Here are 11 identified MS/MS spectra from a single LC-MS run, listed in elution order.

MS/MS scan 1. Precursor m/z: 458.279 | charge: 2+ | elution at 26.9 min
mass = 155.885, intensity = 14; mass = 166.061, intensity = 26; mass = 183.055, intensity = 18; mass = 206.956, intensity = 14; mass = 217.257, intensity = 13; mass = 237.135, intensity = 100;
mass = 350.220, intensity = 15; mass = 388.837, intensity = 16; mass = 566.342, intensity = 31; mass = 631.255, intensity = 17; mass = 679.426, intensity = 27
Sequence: VHLPGHKK
Match confidence: 90%
Alternatives: n/a
From protein: YLP motif-containing protein 1 (YLPM1, P49750)
Annotation:
ion	m/z
b2	237.14
b3	350.22
y5	566.34
y6	679.43

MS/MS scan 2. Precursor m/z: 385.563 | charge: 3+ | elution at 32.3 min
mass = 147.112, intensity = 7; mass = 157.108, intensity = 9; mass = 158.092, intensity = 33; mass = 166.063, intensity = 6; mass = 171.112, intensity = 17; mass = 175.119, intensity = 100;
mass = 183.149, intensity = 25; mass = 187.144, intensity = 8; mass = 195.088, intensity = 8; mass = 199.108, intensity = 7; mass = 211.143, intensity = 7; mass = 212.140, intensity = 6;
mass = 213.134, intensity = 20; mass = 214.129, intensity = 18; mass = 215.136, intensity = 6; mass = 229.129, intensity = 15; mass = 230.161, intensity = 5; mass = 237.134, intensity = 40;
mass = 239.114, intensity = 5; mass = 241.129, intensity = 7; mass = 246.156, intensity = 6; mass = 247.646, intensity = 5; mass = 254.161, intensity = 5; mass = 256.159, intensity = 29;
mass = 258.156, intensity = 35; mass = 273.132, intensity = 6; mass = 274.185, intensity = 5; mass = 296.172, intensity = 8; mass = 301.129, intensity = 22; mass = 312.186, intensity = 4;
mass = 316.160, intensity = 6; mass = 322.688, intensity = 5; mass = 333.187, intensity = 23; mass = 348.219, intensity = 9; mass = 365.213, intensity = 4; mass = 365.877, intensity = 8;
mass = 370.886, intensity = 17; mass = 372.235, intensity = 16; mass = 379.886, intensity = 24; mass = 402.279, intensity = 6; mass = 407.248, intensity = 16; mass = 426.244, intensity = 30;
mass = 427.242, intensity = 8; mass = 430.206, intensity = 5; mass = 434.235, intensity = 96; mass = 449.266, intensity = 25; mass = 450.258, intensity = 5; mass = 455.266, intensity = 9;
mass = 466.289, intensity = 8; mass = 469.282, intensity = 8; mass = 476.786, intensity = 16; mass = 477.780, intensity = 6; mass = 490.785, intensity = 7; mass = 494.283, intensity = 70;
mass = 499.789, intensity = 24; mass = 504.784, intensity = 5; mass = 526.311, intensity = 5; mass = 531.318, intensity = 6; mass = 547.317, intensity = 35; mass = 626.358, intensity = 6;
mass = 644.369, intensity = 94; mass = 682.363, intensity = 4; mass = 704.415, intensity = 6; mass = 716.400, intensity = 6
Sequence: RTPRPLTSAR
Match confidence: 99%
Alternatives: n/a
From protein: Ribosomal RNA processing protein 1 homolog A (RRP1, P56182)
Annotation:
ion	m/z
y1-H2O	157.11
y1-NH3	158.09
int TP-CO	171.11
y1	175.12
int PL-CO	183.15
int LT-CO	187.14
int TP	199.11
int PL	211.14
int LT	215.14
y2-NH3	229.13
a2	230.16
b2-NH3	241.13
y2	246.16
b4-NH3^2	247.65
int PR	254.16
b4^2	256.16
b2	258.16
b5-NH3^2	296.17
y3-NH3	316.16
y6^2	322.69
y3	333.19
precursor-NH3^3	379.89
y4	434.24
y8^2	449.27
b8^2	455.27
b9^2	490.79
b4-NH3	494.28
y9^2	499.79
y5	547.32
y6-H2O	626.36
y6	644.37
b6-NH3	704.42

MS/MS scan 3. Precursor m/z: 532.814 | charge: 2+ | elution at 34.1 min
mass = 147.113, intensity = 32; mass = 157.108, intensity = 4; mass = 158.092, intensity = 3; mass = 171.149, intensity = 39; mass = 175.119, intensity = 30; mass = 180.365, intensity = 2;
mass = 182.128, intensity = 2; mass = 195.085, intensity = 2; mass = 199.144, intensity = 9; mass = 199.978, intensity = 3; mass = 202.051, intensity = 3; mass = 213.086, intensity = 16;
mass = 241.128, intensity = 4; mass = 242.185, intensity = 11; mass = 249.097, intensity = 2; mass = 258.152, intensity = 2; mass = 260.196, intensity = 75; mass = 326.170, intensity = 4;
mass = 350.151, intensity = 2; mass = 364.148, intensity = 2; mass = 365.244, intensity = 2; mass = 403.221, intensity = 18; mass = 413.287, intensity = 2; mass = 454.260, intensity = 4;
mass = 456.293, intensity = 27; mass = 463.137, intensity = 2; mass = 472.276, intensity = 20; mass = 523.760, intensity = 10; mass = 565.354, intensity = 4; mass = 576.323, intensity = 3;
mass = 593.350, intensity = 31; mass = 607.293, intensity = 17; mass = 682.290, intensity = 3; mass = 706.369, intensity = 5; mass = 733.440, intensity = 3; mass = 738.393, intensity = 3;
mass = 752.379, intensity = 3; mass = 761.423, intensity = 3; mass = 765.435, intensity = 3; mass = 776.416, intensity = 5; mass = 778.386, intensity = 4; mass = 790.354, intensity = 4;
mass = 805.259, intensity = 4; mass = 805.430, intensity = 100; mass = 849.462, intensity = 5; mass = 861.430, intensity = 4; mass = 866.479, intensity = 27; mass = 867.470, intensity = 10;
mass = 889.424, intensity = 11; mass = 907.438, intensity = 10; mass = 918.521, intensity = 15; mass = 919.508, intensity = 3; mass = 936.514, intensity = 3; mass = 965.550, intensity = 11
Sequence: VVTRHPDLK
Match confidence: 99%
Alternatives: n/a
From protein: Calpain small subunit 1 (CAPNS1, P04632)
Annotation:
ion	m/z
y1	147.11
a2	171.15
b2	199.14
int PD	213.09
y2-H2O	242.19
y2	260.20
int PDL	326.17
b7^2	403.22
y4-H2O	454.26
b4	456.29
y4	472.28
a5	565.35
b5-NH3	576.32
b5	593.35
y6	765.44
b7	805.43
y7-NH3	849.46
y7	866.48
b8	918.52
y8	965.55

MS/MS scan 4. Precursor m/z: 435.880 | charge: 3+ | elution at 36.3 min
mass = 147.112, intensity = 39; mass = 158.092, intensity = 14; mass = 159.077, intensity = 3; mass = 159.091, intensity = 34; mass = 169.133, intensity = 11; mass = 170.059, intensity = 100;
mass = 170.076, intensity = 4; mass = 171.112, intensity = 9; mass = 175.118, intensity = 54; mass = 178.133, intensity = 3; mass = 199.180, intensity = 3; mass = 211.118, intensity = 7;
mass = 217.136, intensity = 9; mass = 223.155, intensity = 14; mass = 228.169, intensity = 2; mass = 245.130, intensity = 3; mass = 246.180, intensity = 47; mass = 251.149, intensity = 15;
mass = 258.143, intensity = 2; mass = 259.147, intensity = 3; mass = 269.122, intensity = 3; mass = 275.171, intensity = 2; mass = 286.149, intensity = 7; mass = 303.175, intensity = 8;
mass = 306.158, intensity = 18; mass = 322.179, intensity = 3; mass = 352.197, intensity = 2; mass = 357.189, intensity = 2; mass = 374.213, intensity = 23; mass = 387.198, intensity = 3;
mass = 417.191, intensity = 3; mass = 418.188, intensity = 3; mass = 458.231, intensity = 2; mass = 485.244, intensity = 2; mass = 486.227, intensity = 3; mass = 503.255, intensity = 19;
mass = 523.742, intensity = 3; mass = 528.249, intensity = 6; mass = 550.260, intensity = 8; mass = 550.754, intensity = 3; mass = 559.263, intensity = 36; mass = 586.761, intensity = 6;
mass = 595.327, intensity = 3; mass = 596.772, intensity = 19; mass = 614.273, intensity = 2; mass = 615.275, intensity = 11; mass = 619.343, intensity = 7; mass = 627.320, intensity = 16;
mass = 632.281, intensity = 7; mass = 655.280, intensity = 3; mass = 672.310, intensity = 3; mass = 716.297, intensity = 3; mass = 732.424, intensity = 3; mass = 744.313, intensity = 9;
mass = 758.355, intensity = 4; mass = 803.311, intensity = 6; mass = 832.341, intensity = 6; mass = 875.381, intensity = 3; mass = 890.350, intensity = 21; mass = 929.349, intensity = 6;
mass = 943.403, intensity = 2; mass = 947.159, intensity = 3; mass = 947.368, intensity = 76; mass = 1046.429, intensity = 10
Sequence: LGSSERDAEDVK
Match confidence: 90%
Alternatives: n/a
From protein: Serine/threonine-protein kinase N1 (PKN1, Q16512)
Annotation:
ion	m/z
y1	147.11
b2	171.11
y2-H2O	228.17
y2	246.18
b3	258.14
y10-H2O^2	559.26
y11^2	596.77

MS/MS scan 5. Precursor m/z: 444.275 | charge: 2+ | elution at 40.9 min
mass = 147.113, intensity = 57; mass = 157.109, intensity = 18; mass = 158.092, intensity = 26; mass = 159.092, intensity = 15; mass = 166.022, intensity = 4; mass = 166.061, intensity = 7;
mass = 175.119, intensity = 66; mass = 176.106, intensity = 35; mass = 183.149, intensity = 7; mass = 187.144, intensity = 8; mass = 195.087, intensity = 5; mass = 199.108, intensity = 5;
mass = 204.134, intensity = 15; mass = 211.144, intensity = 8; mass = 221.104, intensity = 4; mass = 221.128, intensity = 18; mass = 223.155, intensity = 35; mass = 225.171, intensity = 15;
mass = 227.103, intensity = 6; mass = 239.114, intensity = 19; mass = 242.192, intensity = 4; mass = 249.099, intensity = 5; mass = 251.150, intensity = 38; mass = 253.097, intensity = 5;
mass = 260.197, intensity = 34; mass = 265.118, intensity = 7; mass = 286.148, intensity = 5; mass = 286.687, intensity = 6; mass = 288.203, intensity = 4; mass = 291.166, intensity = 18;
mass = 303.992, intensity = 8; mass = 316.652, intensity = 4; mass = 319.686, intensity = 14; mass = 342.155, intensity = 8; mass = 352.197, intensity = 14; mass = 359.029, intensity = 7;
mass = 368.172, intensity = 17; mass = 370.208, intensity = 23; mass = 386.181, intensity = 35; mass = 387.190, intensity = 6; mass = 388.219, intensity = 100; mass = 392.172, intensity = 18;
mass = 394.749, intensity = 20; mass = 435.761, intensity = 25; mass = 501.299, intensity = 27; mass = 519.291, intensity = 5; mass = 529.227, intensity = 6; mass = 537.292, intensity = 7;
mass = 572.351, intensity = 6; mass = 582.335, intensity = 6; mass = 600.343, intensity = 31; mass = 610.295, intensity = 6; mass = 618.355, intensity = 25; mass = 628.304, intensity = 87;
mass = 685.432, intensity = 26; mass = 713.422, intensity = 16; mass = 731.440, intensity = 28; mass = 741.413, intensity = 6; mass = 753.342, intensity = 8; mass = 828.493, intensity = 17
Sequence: RLVGSSLR
Match confidence: 99%
Alternatives: n/a
From protein: SH3 domain-binding protein 1 (SH3BP1, Q9Y3L3)
Annotation:
ion	m/z
y1-H2O	157.11
y1-NH3	158.09
y1	175.12
y2	288.20
precursor-NH3^2	435.76
y5	519.29
a6	572.35
b6-H2O	582.34
b6	600.34
y6	618.36
a7	685.43
b7	713.42
y7	731.44

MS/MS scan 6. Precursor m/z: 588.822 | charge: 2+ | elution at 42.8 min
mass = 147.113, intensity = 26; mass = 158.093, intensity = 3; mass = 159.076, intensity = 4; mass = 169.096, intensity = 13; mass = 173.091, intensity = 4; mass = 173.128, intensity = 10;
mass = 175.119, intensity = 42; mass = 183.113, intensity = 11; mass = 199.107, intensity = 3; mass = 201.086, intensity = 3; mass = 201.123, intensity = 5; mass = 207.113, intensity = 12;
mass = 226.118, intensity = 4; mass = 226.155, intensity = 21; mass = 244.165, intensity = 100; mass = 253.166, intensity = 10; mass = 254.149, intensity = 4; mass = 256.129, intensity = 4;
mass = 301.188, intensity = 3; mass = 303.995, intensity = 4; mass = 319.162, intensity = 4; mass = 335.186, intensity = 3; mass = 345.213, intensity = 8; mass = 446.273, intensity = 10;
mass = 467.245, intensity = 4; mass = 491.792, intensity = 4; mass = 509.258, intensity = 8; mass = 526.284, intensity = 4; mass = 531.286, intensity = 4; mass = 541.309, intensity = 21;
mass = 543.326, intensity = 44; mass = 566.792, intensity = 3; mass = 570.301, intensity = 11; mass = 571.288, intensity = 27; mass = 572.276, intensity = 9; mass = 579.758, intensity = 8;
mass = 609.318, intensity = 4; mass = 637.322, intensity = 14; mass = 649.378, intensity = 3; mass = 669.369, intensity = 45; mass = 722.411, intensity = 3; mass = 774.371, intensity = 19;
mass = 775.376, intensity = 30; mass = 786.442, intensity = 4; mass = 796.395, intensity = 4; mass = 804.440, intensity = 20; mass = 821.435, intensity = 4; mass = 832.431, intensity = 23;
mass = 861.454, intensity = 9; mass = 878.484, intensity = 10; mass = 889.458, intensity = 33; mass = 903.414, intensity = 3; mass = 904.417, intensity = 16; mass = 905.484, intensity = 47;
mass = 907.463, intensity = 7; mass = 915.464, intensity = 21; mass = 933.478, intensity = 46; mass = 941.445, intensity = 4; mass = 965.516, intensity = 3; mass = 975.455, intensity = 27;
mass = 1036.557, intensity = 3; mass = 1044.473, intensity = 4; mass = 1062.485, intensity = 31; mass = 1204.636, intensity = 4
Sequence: LRAAEQYTPK
Match confidence: 99%
Alternatives: n/a
From protein: Fatty acid synthase (FASN, P49327)
Annotation:
ion	m/z
y1	147.11
y2-H2O	226.16
y2	244.17
b2-NH3	253.17
b6^2	335.19
y3	345.21
b8^2	467.25
b5	541.31
b6	669.37
a7	804.44
b7	832.43
a8	905.48
b8-H2O	915.46
b8	933.48

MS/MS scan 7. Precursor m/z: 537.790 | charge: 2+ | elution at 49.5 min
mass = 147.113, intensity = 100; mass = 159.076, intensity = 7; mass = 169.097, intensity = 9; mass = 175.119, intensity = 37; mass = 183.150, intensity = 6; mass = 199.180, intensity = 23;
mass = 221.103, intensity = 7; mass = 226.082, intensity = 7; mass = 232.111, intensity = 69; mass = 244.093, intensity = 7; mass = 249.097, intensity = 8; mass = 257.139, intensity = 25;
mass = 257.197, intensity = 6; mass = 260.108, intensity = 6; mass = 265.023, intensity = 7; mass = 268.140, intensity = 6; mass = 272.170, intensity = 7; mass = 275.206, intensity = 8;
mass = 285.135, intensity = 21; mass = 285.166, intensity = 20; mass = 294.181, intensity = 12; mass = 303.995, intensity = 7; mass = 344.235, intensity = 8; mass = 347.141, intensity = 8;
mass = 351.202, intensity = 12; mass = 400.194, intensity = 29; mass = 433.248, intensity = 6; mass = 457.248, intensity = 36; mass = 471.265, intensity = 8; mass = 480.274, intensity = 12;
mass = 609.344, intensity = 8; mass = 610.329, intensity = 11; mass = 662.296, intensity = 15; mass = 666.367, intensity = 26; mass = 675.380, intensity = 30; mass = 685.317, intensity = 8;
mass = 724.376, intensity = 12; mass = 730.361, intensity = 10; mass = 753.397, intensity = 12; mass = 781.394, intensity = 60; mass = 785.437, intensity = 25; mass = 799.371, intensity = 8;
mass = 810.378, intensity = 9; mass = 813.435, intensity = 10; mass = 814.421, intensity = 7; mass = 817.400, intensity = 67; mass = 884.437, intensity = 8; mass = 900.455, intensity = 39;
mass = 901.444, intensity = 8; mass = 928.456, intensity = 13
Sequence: DQRPLNGFK
Match confidence: 99%
Alternatives: n/a
From protein: MMS19 nucleotide excision repair protein homolog (MMS19, Q96T76)
Annotation:
ion	m/z
y1	147.11
b2-H2O	226.08
b2	244.09
y2	294.18
y3	351.20
b3	400.19
y8^2	480.27
b5	610.33
y6	675.38
b6	724.38
a7	753.40
b7	781.39
b8	928.46

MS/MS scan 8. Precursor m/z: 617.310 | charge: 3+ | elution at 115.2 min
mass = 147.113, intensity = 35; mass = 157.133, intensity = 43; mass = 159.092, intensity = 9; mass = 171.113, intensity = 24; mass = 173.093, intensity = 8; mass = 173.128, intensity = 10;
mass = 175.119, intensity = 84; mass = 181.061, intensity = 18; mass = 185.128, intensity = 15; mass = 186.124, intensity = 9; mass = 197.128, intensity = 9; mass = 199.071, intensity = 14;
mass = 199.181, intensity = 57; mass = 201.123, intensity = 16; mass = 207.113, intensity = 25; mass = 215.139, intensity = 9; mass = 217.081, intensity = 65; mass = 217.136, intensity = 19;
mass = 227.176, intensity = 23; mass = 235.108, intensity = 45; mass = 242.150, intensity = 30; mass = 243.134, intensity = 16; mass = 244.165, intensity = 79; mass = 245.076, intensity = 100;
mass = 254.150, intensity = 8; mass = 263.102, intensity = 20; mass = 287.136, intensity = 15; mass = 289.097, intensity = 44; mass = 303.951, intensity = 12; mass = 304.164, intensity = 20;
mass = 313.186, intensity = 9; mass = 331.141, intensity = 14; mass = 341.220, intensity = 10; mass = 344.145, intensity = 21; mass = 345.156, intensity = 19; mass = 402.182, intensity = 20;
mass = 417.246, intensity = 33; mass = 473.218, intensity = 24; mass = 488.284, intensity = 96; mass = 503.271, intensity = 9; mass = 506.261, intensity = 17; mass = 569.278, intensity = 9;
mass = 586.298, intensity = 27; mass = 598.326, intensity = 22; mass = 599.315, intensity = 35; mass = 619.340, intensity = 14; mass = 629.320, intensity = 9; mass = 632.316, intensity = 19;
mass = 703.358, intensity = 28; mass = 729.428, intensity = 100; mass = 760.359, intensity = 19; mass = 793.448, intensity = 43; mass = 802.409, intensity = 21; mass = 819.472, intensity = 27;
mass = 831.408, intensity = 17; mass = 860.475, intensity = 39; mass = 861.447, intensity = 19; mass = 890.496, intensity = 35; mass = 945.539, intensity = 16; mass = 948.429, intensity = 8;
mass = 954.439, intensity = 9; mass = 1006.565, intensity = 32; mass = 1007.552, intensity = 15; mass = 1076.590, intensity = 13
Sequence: ALC[Carbamidomethyl]QITDSTMLQAIER
Match confidence: 99%
Alternatives: n/a
From protein: Coatomer subunit gamma-1 (COPG1, Q9Y678)
Annotation:
ion	m/z
a2	157.13
y1	175.12
b2	185.13
y2-NH3	287.14
y2	304.16
int LQA	313.19
b3	345.16
int LC[Carbamidomethyl]Q	402.18
y3	417.25
b4	473.22
y4	488.28
b5-NH3	569.28
b5	586.30
y5-H2O	598.33
y5-NH3	599.32
y6	729.43
y7	860.48

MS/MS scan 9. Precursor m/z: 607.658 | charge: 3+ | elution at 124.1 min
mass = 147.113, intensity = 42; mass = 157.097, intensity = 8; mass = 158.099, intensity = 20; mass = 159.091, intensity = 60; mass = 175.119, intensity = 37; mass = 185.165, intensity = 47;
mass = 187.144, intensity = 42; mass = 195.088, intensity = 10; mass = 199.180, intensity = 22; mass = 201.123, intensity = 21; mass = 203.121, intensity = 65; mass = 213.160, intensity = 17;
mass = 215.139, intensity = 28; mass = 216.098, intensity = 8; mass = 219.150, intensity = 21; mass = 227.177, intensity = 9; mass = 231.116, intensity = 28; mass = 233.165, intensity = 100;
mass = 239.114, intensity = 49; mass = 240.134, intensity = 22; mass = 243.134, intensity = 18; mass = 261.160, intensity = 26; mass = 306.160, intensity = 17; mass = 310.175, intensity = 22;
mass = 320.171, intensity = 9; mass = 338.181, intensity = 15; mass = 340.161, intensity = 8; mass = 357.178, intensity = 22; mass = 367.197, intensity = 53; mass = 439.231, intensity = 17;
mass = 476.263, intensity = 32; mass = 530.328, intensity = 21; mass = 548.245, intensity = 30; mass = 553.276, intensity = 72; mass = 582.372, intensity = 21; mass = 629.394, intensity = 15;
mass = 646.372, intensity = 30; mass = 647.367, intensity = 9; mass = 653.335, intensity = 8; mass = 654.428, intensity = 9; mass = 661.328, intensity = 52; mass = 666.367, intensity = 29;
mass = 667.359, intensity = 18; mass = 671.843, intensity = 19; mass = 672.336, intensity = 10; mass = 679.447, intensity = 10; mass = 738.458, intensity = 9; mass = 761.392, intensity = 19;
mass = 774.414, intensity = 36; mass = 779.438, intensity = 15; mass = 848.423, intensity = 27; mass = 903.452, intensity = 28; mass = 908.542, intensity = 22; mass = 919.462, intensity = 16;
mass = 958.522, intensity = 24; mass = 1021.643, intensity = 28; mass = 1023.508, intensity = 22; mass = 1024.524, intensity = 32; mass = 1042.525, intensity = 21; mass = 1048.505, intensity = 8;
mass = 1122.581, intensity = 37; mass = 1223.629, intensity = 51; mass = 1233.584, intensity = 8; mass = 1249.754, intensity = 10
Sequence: LFVTHTVDELLWGYK
Match confidence: 99%
Alternatives: n/a
From protein: Lysosome membrane protein 2 (SCARB2, Q14108)
Annotation:
ion	m/z
y1	147.11
imm. W	159.09
a2	233.17
b2	261.16
y2	310.18
int VTH-H2O	320.17
int VTH	338.18
int THT	340.16
y3	367.20
int VTHT	439.23
y4	553.28
y5	666.37
y11-H2O^2	671.84
y11-NH3^2	672.34
y6	779.44
y8	1023.51
b9	1042.53
y9	1122.58
y10	1223.63

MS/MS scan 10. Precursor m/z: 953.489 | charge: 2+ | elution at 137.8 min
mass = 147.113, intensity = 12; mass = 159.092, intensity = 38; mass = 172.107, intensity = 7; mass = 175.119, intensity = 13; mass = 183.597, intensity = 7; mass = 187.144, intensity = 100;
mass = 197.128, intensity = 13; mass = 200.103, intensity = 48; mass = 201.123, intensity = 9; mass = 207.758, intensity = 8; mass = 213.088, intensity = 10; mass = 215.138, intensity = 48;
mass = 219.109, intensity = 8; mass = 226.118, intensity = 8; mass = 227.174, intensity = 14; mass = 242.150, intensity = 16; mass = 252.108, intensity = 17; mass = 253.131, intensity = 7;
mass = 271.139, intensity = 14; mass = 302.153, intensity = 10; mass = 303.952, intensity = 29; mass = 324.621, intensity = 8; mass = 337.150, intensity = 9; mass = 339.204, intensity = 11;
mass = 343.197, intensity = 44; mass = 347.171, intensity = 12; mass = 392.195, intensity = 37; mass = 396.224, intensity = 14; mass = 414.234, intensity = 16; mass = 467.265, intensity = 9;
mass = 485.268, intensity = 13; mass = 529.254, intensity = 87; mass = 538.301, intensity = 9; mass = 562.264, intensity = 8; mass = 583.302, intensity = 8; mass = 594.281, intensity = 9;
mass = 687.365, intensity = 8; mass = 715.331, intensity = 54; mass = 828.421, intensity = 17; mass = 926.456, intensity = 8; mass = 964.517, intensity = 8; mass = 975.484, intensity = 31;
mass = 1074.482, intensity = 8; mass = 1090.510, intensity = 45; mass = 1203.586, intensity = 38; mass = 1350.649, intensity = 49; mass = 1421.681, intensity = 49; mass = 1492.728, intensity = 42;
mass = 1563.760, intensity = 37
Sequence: TLQAAAFLDFLWHNMK
Match confidence: 99%
Alternatives: n/a
From protein: Transducin beta-like protein 3 (TBL3, Q12788)
Annotation:
ion	m/z
y1	147.11
imm. W	159.09
int QA-CO	172.11
a2	187.14
b2-H2O	197.13
int QA	200.10
b2	215.14
int LQ	242.15
int HN	252.11
int QAA	271.14
b3	343.20
y3	392.20
b4-H2O	396.22
b4	414.23
b5-H2O	467.27
b5	485.27
y4	529.25
b6-H2O	538.30
int DFLW	562.26
y5	715.33
y6	828.42
y7	975.48
y8	1090.51
y9	1203.59
y10	1350.65
y11	1421.68
y12	1492.73
y13	1563.76

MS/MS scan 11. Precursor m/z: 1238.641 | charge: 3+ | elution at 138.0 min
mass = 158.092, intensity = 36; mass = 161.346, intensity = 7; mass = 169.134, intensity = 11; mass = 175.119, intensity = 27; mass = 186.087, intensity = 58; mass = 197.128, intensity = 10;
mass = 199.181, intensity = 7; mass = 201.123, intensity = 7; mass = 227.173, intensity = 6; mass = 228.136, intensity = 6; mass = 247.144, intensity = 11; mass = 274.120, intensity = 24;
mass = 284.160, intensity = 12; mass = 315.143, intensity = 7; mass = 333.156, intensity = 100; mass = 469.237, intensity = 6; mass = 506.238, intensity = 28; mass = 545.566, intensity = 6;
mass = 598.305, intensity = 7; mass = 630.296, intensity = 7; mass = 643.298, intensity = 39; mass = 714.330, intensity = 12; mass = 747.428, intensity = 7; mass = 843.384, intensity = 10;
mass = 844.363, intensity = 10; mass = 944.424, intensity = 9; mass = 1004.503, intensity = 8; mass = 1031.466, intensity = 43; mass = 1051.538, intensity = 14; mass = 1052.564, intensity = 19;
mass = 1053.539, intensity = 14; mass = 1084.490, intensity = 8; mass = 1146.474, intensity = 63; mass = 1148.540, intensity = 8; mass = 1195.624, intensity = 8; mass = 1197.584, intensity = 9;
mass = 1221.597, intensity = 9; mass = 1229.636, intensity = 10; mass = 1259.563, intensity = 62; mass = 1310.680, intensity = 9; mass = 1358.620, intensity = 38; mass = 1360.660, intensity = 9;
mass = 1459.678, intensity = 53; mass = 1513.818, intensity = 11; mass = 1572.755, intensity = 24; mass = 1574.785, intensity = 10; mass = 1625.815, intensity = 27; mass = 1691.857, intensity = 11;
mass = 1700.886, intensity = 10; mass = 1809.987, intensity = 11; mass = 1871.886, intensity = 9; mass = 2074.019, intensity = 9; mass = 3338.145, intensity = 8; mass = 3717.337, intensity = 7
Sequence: NAFPVSGQLYTTHLLSLDALLTVIDSTEAHC[Carbamidomethyl]QAK
Match confidence: 90%
Alternatives: n/a
From protein: Golgi-specific brefeldin A-resistance guanine nucleotide exchange factor 1 (GBF1, Q92538)
Annotation:
ion	m/z
a2	158.09
int PV-CO	169.13
b2	186.09
int PV	197.13
int LL-CO	199.18
y2-NH3	201.12
int LL	227.17
int PVS	284.16
b3-H2O	315.14
b3	333.16
int PVSGQ	469.24
y4	506.24
b6-H2O	598.31
y11^2	630.30
y5	643.30
y6	714.33
y7	843.38
y8	944.42
y9	1031.47
y10	1146.47
y11	1259.56
y24-NH3^2	1310.68
y12	1358.62
y13	1459.68
y14	1572.76
b15-NH3	1625.82
y17	1871.89

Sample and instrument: The sample was sourced from Homo sapiens. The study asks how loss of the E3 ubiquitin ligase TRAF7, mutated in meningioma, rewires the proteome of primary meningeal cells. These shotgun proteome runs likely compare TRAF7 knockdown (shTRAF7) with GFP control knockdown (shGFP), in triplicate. The sample: material: primary meningeal cells; extract: tryptic digest, total proteome. The sample was digested using trypsin. Tandem mass spectra were obtained on Q Exactive HF.